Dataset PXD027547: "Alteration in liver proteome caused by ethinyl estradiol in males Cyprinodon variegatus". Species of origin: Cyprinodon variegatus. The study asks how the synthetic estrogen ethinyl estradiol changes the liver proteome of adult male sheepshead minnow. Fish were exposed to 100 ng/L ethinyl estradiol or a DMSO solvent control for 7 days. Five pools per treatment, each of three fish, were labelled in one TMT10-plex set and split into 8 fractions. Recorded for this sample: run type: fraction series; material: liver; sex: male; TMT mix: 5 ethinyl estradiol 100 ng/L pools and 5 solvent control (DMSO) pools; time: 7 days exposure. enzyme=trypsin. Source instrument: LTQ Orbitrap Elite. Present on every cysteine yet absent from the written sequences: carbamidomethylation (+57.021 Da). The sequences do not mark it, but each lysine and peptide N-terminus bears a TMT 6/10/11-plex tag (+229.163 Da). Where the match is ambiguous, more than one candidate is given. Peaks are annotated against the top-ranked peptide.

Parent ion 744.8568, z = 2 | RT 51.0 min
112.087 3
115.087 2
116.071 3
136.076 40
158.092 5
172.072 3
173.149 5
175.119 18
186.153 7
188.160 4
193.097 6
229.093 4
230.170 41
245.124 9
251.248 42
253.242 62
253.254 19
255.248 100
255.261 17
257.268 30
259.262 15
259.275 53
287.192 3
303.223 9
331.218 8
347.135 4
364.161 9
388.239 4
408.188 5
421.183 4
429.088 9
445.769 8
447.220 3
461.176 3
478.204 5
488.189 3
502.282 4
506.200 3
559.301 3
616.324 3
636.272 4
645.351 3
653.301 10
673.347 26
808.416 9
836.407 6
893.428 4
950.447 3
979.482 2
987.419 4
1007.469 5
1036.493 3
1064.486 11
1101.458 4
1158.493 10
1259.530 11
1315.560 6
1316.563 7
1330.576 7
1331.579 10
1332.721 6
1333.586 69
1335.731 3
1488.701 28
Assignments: y1 +R at 175.12, y7 at 653.30, y11 at 987.42, y13 +GG at 1101.46, y14 +G at 1158.49, b1 +T at 331.22, b2 +G at 388.24, b4 +GG at 502.28, b5 +G at 559.30, b6 +G at 616.32, b7 +G at 673.35, b8 +Y at 836.41, b9 +G at 893.43, b10 +G at 950.45, b11 +G at 1007.47, b12 +G at 1064.49, y1-17 at 158.09, y2-17 at 245.12, y3-17 at 408.19, y7-17 at 636.27, a1 at 303.22, a7 at 645.35, a8 at 808.42, a11 at 979.48, a12 at 1036.49, precursor at 1488.70, int. GGG at 172.07, int. GGGG at 229.09, immonium R-17 at 112.09, immonium Y at 136.08, intact tag at 230.17
Candidates:
#1 TGGGGGGYGGGGYSR (confidence 99%)
Formula: C59[13C]4H94N19[15N]O22 | Matched intensity: 35% | Cleavages seen: 12 of 14 | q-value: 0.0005 | Stretches of unproven order: Y13-S14